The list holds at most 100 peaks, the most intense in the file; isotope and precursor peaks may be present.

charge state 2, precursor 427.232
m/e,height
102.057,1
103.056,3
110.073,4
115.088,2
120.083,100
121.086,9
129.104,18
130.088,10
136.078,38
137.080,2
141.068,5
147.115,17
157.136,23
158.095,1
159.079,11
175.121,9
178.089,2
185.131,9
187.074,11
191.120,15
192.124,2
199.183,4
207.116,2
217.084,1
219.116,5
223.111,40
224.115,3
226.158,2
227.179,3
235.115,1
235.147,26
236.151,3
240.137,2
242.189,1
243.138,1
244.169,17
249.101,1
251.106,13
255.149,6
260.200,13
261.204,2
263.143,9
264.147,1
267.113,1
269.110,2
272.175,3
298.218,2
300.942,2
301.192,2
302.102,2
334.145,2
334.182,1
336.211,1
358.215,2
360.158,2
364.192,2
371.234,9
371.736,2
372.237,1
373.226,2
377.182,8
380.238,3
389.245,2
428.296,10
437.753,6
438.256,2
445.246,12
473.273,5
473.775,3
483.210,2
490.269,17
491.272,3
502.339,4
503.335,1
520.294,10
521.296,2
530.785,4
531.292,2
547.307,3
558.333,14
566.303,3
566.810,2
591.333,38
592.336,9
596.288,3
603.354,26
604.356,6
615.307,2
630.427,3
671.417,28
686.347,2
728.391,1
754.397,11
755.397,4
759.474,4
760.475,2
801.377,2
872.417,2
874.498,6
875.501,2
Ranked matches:
1. SYLLSDR: 90%
Chemical formula: C37H60N10O13; Theoretical neutral mass: 852.4341 Da; Bond coverage: 4 of 6; Stretches of unproven order: S1-Y2, S5-D6
Explained peaks: 136.08 -> imm Y | 137.08 -> imm Y iso1 | 158.10 -> y1-NH3 | 175.12 -> y1 | 223.11 -> a2 | 224.12 -> a2 iso1 | 251.11 -> b2 | 360.16 -> y3-NH3 | 364.19 -> b3 | 377.18 -> y3 | 490.27 -> y4 | 491.27 -> y4 iso1 | 603.35 -> y5 | 604.36 -> y5 iso1
Likely interfering peptide: FADANEKLEIK (3+), giving 147.12 -> y1 | 219.12 -> b2 | 260.20 -> y2 | 334.15 -> b3 | 389.25 -> y3 | 630.43 -> y5 | 759.47 -> y6

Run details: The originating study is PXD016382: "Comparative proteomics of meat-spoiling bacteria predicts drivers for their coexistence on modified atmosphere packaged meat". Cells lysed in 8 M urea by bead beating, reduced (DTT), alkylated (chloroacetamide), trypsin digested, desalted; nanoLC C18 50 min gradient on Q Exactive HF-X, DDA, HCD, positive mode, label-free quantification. Cleavage enzyme: trypsin. For these measurements the instrument was Q Exactive HF-X and fragmentation was done by HCD.